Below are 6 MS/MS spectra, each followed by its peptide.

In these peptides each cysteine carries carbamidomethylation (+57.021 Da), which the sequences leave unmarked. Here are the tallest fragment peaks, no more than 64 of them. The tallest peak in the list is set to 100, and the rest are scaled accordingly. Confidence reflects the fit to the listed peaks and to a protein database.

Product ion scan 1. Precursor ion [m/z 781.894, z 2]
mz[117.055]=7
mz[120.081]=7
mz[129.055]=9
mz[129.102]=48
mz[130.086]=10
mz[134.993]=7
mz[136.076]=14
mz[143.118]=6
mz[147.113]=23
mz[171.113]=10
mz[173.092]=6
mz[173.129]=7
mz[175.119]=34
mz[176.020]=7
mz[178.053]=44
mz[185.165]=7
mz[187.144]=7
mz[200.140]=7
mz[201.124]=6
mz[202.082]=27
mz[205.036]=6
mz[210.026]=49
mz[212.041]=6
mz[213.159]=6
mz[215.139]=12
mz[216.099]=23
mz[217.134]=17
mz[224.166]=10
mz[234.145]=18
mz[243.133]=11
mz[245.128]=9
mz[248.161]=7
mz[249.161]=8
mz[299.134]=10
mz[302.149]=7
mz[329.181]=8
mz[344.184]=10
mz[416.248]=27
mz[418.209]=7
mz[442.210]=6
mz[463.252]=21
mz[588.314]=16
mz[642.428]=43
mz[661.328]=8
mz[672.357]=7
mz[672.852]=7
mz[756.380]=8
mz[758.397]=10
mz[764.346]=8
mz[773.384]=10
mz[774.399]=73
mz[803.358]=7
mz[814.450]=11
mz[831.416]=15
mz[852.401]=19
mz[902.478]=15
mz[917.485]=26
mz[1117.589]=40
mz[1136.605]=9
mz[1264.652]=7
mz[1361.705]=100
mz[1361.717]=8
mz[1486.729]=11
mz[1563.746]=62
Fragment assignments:
* 147.113 = y1+ +K
* 234.145 = y2+ +S
* 463.252 = y4+ +TQ
* 774.399 = y7+ +PVD
* 1117.589 = y11+
* 1264.652 = y12+ +F
* 1361.705 = y13+ +P
* 202.082 = b2+ +SN
* 299.134 = b3+ +P
* 129.102 = y1-H2O+
* 130.086 = y1-NH3+
* 672.357 = y13-H2O++
* 773.384 = prec-NH3++
* 216.099 = internal-GSA
* 302.149 = internal-PFG
* 588.314 = internal-PFGSAK
* 120.081 = immonium F
Shortlist:
  SNPFGSAKPVDTQSK [near certain]
Mods: none; Explained intensity: 41%; Organism: Saccharomyces cerevisiae

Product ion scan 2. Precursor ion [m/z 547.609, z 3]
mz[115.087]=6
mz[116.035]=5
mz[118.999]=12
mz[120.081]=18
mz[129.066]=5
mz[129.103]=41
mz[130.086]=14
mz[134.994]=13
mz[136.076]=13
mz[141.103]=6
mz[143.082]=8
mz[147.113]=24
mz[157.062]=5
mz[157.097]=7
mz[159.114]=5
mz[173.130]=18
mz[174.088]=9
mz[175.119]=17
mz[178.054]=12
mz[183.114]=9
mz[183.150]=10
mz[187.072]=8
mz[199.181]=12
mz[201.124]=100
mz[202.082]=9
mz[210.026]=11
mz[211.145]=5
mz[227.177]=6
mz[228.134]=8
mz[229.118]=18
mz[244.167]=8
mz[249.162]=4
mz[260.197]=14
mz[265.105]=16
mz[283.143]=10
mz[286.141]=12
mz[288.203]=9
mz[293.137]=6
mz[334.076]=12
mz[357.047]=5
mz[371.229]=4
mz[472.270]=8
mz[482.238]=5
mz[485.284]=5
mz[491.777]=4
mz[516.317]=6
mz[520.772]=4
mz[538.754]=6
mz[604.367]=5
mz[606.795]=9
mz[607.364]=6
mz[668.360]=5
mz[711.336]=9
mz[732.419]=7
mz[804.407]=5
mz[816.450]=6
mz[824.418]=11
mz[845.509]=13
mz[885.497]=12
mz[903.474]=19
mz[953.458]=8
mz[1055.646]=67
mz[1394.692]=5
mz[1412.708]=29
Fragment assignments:
* 147.113 = y1+ +K
* 260.197 = y2+ +L
* 816.450 = y7+
* 903.474 = y8+ +S
* 520.772 = y9++ +H
* 606.795 = y11++ +DG
* 1412.708 = y13+ +SI
* 229.118 = b2+ +DL
* 129.103 = y1-H2O+
* 130.086 = y1-NH3+
* 371.229 = y3-H2O+
* 1394.692 = y13-H2O+
* 201.124 = a2+
* 286.141 = internal-IDG
Shortlist:
  DLSIDGHSAENLELK [near certain]
Mods: none; Explained intensity: 38%; Organism: Saccharomyces cerevisiae

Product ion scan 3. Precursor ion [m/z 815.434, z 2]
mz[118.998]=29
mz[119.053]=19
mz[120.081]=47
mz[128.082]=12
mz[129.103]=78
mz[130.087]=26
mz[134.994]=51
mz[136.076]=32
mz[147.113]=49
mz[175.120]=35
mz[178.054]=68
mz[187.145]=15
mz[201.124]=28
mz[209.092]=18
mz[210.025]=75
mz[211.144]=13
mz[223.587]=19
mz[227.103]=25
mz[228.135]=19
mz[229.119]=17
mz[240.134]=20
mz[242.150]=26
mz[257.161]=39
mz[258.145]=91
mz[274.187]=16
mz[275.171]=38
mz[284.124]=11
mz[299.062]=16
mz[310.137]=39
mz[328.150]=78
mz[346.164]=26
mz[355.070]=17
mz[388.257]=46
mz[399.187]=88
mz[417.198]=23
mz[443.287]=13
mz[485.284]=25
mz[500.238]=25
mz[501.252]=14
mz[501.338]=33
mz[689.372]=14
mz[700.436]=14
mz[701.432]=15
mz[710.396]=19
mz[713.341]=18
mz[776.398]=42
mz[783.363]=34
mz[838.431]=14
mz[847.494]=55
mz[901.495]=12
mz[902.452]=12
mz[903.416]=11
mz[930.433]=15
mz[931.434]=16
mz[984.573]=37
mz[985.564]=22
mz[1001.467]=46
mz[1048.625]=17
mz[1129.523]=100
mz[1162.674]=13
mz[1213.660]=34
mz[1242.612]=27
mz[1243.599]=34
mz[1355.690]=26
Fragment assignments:
* 147.113 = y1+ +K
* 275.171 = y2+ +Q
* 388.257 = y3+ +L
* 501.338 = y4+ +L
* 700.436 = y6+ +AQ
* 847.494 = y7+ +F
* 984.573 = y8+ +H
* 1213.660 = y10+ +TQ
* 346.164 = b3+ +[Acetyl]-TTT
* 417.198 = b4+ +A
* 783.363 = b7+ +TQH
* 930.433 = b8+ +F
* 1001.467 = b9+ +A
* 1129.523 = b10+ +Q
* 1242.612 = b11+ +L
* 1355.690 = b12+ +L
* 129.103 = y1-H2O+
* 130.087 = y1-NH3+
* 257.161 = y2-H2O+
* 258.145 = y2-NH3+
* 227.103 = b2-H2O+
* 328.150 = b3-H2O+
* 399.187 = b4-H2O+
* 500.238 = b5-H2O+
* 242.150 = internal-QL
* 120.081 = immonium F
* 931.434 = b8+ isotope
Shortlist:
  [Acetyl]-TTTATQHFAQLLQK [near certain]
Mods: acetylation on the N-terminus; Explained intensity: 57%; Organism: Saccharomyces cerevisiae

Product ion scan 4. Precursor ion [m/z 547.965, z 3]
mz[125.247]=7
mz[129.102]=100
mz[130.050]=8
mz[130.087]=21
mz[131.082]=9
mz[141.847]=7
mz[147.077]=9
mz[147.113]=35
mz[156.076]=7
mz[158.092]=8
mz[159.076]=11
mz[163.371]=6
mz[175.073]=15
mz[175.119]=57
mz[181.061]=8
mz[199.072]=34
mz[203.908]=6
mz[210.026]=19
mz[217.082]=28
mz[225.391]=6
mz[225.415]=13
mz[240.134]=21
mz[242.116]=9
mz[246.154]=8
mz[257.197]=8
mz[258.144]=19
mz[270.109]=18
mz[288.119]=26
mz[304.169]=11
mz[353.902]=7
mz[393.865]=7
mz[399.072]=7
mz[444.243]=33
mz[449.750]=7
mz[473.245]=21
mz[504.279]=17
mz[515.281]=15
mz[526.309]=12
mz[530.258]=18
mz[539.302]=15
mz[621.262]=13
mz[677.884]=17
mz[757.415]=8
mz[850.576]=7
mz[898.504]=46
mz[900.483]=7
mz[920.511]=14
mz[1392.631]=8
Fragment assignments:
* 147.113 = y1+ +K
* 444.243 = y4+ +PAE
* 515.281 = y5+ +A
* 258.144 = y5++
* 898.504 = y9+
* 449.750 = y9++
* 677.884 = y13++
* 130.050 = b1+ +[Acetyl]-S
* 217.082 = b2+ +S
* 288.119 = b3+ +A
* 129.102 = y1-H2O+
* 130.087 = y1-NH3+
* 199.072 = b2-H2O+
* 270.109 = b3-H2O+
* 240.134 = internal-APA
Shortlist:
  [Acetyl]-SSAAEKKPASKAPAEK [very likely]
Mods: acetylation on the N-terminus; Explained intensity: 53%; Organism: Saccharomyces cerevisiae

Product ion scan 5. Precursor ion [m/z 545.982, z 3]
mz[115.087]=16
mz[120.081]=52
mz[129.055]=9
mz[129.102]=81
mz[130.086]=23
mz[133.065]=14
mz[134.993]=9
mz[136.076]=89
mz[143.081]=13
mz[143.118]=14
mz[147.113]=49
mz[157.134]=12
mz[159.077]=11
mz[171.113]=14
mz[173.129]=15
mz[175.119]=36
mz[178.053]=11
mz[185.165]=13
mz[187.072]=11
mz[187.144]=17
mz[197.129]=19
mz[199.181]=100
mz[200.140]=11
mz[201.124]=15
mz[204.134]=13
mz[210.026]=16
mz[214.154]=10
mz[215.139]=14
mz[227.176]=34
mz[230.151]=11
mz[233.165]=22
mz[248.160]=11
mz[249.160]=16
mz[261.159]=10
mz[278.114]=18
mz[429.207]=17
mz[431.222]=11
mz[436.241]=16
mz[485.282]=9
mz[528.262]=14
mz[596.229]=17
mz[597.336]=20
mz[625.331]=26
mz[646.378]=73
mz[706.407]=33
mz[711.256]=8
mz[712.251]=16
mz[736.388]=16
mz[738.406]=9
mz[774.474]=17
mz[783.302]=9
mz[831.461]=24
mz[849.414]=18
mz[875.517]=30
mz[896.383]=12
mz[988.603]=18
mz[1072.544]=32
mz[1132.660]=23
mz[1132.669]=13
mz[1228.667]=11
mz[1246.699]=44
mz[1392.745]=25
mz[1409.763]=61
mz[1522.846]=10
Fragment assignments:
* 147.113 = y1+ +K
* 248.160 = y2+ +T
* 436.241 = y4+ +ST
* 646.378 = y6+ +PI
* 774.474 = y7+ +K
* 875.517 = y8+ +T
* 988.603 = y9+ +L
* 1132.660 = y11+ +GS
* 1246.699 = y12+ +N
* 1409.763 = y13+ +Y
* 1522.846 = y14+ +L
* 227.176 = b2+ +IL
* 129.102 = y1-H2O+
* 130.086 = y1-NH3+
* 230.151 = y2-H2O+
* 1392.745 = y13-NH3+
* 199.181 = a2+
* 173.129 = internal-SL-CO
* 187.144 = internal-LT-CO
* 197.129 = internal-LT-H2O
* 201.124 = internal-SL
* 215.139 = internal-LT
* 278.114 = internal-YN
* 136.076 = immonium Y
Shortlist:
  ILYNGSLTKPISTTK [near certain]
Mods: none; Explained intensity: 56%; Organism: Saccharomyces cerevisiae

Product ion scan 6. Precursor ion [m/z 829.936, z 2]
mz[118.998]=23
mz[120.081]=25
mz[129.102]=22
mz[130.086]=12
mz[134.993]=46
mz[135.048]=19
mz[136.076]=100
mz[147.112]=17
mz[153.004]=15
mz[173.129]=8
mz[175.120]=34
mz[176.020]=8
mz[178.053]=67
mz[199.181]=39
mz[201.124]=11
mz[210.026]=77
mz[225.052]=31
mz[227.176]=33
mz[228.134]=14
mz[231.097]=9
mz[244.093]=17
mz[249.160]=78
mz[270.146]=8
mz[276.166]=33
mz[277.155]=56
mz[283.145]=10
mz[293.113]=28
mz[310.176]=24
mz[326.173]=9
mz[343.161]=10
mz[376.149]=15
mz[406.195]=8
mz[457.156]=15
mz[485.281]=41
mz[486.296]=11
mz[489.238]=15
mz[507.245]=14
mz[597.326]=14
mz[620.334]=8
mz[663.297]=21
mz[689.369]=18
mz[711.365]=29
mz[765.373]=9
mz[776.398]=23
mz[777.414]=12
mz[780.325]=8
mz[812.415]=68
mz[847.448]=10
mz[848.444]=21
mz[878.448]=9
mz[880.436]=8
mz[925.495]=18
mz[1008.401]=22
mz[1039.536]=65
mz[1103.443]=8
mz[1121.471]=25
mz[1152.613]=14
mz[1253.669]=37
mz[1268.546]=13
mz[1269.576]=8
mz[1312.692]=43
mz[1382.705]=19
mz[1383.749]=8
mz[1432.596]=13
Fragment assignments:
* 147.112 = y1+ +K
* 310.176 = y2+ +Y
* 597.326 = y5+ +STV
* 711.365 = y6+ +N
* 812.415 = y7+ +T
* 925.495 = y8+ +L
* 1039.536 = y9+ +N
* 1152.613 = y10+ +L
* 1253.669 = y11+ +T
* 1382.705 = y12+ +E
* 277.155 = b2+ +IY
* 406.195 = b3+ +E
* 507.245 = b4+ +T
* 620.334 = b5+ +L
* 847.448 = b7+ +NL
* 129.102 = y1-H2O+
* 130.086 = y1-NH3+
* 489.238 = b4-H2O+
* 249.160 = a2+
* 136.076 = immonium Y
Shortlist:
  IYETLNLTNSTVYK [near certain]
Mods: none; Explained intensity: 40%; Organism: Saccharomyces cerevisiae

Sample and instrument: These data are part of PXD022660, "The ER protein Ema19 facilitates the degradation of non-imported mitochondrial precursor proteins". Organisms in this study: Chlamydomonas reinhardtii and Saccharomyces cerevisiae. Cleaved with trypsin. These spectra were measured on Q Exactive HF. Charge deconvolution was applied to those fragments whose charge was readable.